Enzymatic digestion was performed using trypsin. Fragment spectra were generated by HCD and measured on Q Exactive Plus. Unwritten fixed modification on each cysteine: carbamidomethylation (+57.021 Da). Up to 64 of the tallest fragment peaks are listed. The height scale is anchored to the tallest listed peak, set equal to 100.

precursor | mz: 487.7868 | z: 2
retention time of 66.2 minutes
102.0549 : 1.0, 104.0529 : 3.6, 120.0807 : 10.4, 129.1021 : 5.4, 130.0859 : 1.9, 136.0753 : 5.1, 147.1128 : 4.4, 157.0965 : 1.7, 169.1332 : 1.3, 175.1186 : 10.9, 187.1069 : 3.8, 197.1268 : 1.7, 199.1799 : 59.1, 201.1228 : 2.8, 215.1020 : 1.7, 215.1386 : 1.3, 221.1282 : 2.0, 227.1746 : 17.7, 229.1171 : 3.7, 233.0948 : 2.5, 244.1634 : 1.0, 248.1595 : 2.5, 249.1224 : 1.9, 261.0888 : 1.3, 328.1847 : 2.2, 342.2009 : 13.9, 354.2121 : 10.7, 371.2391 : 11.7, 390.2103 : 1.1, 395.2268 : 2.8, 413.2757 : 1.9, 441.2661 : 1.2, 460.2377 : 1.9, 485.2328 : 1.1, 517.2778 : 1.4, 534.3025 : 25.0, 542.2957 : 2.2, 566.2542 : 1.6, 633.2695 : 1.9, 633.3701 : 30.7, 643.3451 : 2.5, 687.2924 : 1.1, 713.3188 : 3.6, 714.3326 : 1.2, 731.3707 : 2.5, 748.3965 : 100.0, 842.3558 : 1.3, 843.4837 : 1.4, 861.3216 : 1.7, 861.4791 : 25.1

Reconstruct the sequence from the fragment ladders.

Precursor: m/z 487.7868; charge: 2+; neutral mass: 973.559 Da.

From the C-terminus, the y series, with water plus one proton (19.018) as its origin:
y1 175.1186: +156.1008 = R
y3 371.2391: +196.1205 = perhaps P + V (order unknown)
y4 534.3025: +163.0634 = Y
y5 633.3701: +99.0676 = V
y6 748.3965: +115.0264 = D
y7 861.4791: +113.0826 = L/I
Step from the final y ion to the whole peptide (MH+): 113.09 = L/I

From a start of one proton (1.007), the b ions read from the N-terminal end:
b2 227.1746: +226.1673 = perhaps L/I + L/I
b3 342.2009: +115.0263 = D
b4 441.2661: +99.0652 = V

These steps get as far as LLDVY[196.1205 Da]R, leaving the gaps open. L is written for L/I.

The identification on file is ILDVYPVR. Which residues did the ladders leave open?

196.1205 = PV (calculated 196.121)
Its calculated mass is 973.560 Da, and the precursor gives 973.559.

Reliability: near certain
Assigned peaks:
175.12 y1+ +R
371.24 y3+ +PV
534.30 y4+ +Y
633.37 y5+ +V
748.40 y6+ +D
861.48 y7+ +L
227.17 b2+ +IL
342.20 b3+ +D
441.27 b4+ +V
354.21 y3-NH3+
517.28 y4-NH3+
731.37 y6-NH3+
199.18 a2+
413.28 a4+
169.13 internal PV-CO
187.11 internal DV-CO
197.13 internal PV
201.12 internal LD-CO
215.10 internal DV
229.12 internal LD
328.18 internal LDV
136.08 immonium Y